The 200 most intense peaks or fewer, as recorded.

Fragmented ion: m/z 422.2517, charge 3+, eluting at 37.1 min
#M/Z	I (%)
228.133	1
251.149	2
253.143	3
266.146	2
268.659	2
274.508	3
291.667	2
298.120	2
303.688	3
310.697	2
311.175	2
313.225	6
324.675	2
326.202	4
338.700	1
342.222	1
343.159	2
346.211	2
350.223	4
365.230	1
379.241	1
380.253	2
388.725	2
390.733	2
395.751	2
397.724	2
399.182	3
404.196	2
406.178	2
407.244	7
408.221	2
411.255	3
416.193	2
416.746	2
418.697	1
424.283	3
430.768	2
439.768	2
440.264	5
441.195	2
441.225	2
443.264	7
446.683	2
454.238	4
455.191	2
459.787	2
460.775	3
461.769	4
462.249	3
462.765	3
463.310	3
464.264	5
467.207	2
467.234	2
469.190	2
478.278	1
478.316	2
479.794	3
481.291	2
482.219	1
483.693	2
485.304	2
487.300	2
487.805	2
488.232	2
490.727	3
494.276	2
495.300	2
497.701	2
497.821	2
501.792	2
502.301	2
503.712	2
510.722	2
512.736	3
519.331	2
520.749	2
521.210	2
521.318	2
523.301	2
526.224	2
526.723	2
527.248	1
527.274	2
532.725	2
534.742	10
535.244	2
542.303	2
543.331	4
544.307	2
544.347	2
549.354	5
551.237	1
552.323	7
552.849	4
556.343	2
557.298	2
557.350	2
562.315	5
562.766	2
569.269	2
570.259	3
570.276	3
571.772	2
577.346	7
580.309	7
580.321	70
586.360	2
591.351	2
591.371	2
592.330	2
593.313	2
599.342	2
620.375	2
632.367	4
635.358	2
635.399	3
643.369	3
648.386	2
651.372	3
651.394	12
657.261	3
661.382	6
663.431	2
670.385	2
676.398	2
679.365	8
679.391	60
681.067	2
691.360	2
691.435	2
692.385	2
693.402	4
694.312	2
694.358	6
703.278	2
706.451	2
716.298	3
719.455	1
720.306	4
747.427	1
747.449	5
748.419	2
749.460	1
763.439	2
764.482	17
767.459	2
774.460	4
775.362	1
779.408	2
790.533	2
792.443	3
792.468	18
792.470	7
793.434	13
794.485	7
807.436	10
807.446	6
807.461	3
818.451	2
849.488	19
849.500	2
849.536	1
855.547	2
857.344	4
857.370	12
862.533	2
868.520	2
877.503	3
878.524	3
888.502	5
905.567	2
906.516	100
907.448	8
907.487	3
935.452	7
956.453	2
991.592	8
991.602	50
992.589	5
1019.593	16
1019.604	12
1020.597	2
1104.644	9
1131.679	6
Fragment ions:
228.133	y2-H2O
407.244	int(HVIG)
416.746	b9-NH3²⁺
443.264	b5
478.316	int(KLHV)
501.792	b11-NH3²⁺
552.323	a6
562.315	b6-H2O
580.321	b6
586.360	y6
651.394	a7
661.382	b7-H2O
679.391	b7
764.482	a8
774.460	b8-H2O
792.470	b8
849.488	b9
878.524	a10
888.502	b10-H2O
906.516	b10
991.602	a11
1019.604	b11
Proposed peptide: GGSKLHVIGGILN
Confidence in the match: near certain
Modifications: none | Molecular formula: C56H97N17O16 | Precursor error: +2.6 ppm | Matched intensity: 45% | Order taken from the database: G1-L5, L12-N13

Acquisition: The specimen is from Arabidopsis thaliana. Digested with chymotrypsin.